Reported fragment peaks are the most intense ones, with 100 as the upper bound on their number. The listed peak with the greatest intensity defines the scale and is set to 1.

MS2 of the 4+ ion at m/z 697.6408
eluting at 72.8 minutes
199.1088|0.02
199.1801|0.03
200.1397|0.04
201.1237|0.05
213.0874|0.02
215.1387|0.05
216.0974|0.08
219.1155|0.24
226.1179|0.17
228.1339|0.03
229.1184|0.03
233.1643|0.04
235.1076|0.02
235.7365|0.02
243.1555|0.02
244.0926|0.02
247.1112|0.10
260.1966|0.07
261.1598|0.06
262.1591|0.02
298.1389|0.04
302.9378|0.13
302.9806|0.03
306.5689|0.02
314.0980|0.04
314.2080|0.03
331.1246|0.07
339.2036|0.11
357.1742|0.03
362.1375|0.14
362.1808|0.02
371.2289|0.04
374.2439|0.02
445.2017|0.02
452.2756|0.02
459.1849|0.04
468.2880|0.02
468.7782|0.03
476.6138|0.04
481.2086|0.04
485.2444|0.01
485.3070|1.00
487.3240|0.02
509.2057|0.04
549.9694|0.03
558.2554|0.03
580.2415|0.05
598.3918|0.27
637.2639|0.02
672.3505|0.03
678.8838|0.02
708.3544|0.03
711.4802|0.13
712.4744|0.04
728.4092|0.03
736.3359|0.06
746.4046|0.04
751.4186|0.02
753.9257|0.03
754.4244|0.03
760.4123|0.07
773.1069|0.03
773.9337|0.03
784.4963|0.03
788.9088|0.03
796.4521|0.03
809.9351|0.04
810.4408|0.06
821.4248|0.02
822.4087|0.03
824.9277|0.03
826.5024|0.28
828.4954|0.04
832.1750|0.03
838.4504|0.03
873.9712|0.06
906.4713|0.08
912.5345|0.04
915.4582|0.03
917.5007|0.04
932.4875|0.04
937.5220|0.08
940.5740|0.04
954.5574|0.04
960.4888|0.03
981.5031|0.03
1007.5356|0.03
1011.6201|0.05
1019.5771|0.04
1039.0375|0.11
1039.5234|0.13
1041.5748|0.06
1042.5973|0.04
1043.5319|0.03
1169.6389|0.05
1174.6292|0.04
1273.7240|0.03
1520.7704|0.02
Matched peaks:
- y2, 260.20
- y4, 485.31
- y4^2+, 243.16
- y5, 598.39
- y6, 711.48
- y7, 826.50
- y8, 954.56
- y9, 1041.57
- y11, 1169.64
- b2, 247.11
- b3, 362.14
- b4, 509.21
- b5, 580.24
- b6, 637.26
- b7, 736.34
- b14^2+, 760.41
- b15^2+, 809.94
- b16^2+, 838.45
- b17^2+, 873.97
- b18^2+, 917.50
- b19^2+, 981.50
- b20^2+, 1039.04
- y3-NH3, 371.23
- y4-NH3, 468.29
- y8-NH3, 937.52
- y8-H2O^2+, 468.78
- b3-CH4SO, 298.14
- b9-CH4SO, 915.46
- b14-H2O^2+, 751.42
- a2, 219.12
- a4, 481.21
- VT internal, 201.12
- TL internal, 215.14
- SQ internal, 216.10
- PQ internal, 226.12
- AGV internal, 228.13
- DI internal, 229.12
- QD internal, 244.09
- VTL internal, 314.21
- SQD internal, 331.12
- IPQ internal, 339.20
- QDI internal, 357.17
- b15^2+ 13C, 810.44
Potential peptides: {"M[+15.9949]VDFAGVKDKVTLVVGASQDIIPQLK": "99%"}
PTMs: oxidation on M1 | Elemental formula: C125H211N31O38S | Precursor mass error: +3.2 ppm | Bonds covered: 16 of 25 | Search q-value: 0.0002 | From protein: Catechol O-methyltransferase (COMT, P21964) | Residues: 152-177 | Measured neutral mass: 2786.534 Da | Order taken from the database: M1-V2, K8-V14, P23-Q24, L25-K26

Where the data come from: The sample was taken from Homo sapiens. Sample conditions: strain: HEK293; material: cells; extract: FLAG immunoprecipitation. Digestion protease: trypsin. Peptides were fragmented with HCD and the spectra were recorded on Q Exactive HF.